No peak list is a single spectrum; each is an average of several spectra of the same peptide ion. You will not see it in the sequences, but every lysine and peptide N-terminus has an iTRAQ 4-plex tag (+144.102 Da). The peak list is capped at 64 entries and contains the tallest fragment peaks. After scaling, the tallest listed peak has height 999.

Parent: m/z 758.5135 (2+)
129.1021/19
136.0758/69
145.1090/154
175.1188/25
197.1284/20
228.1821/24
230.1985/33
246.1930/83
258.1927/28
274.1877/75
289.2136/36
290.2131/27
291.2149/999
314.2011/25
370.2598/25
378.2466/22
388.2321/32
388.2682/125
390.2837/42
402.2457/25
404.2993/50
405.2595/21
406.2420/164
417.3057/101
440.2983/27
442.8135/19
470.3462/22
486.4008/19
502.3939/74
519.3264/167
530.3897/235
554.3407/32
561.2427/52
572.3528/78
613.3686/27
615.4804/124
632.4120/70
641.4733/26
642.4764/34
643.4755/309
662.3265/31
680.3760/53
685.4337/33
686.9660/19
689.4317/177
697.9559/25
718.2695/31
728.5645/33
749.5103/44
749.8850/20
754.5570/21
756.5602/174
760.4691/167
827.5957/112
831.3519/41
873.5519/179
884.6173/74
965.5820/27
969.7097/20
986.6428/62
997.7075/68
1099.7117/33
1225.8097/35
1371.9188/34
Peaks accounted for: 291.2149: y1, 406.2420: y2, 519.3264: y3, 632.4120: y4, 689.4317: y5, 760.4691: y6, 873.5519: y7, 986.6428: y8, 1099.7117: y9, 417.3057: b1, 530.3897: b2, 643.4755: b3, 756.5602: b4, 827.5957: b5, 884.6173: b6, 442.8135: b6²⁺, 997.7075: b7, 1225.8097: b9, 274.1877: y1-NH3, 388.2321: y2-H2O, 502.3939: a2, 615.4804: a3, 728.5645: a4, 969.7097: a7, 749.5103: p-H2O²⁺, 145.1090: cleaved tag
Sequences that fit:
  KLILAGLLDK | 99%
Mods: only the fixed ones; Molecular formula: C63[13C]9H130N15[15N]3O16; Calculated monoisotopic mass: 1515.0125 Da; Intensity explained: 73%

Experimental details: Sample origin: Plasmodium falciparum. Tandem mass spectra were obtained by HCD.